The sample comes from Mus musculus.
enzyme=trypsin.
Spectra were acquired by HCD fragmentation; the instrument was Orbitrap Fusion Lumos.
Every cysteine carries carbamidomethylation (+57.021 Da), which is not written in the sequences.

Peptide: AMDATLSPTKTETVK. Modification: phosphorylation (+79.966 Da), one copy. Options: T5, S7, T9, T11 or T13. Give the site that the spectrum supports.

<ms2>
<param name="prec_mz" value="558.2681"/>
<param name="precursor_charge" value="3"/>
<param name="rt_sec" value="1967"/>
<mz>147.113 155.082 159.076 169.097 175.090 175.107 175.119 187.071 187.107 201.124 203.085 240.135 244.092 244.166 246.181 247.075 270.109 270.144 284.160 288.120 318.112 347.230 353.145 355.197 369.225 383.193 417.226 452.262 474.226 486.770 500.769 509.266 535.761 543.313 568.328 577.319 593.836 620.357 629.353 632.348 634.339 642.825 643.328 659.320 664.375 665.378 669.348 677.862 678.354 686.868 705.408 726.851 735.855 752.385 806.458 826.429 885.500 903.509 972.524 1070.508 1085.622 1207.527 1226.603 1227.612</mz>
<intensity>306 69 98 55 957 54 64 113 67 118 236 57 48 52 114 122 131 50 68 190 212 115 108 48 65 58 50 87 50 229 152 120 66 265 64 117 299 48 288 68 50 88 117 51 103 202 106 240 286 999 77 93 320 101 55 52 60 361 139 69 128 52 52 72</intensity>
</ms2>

The answer is S7, corresponding to AMDATLS(ph)PTKTETVK. The fragment evidence, y9^2 at 535.761 and y9 at 1070.508, agrees with S7 but not with T5. Fits S7, not T9: y8^2 at 452.262, y7 at 806.458 and y8 at 903.509. When tested against y8^2 at 452.262, y5 at 577.319 and y8 at 903.509, the placement at S7 holds and the placement at T11 does not.

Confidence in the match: 0.99
Ion assignments:
  147.113 y1
  159.076 internal DA-CO
  175.090 a2
  187.071 internal DA
  201.124 internal TV
  203.085 b2
  246.181 y2
  247.075 internal MD
  270.109 internal DAT-H2O
  288.120 internal DAT
  318.112 b3
  347.230 y3
  452.262 y8^2
  486.770 y9-H3PO4^2
  535.761 y9^2
  543.313 y10-H3PO4^2
  577.319 y5
  593.836 y11-H3PO4^2
  629.353 y12-H3PO4^2
  642.825 y11^2
  643.328 y11^2 M+1
  669.348 y12-H2O^2
  678.354 y12^2
  686.868 y13-H3PO4^2
  705.408 y6
  726.851 y13-H2O^2
  735.855 y13^2
  752.385 y14-H3PO4^2
  806.458 y7
  885.500 y8-H2O
  903.509 y8
  972.524 y9-H3PO4
  1070.508 y9
  1085.622 y10-H3PO4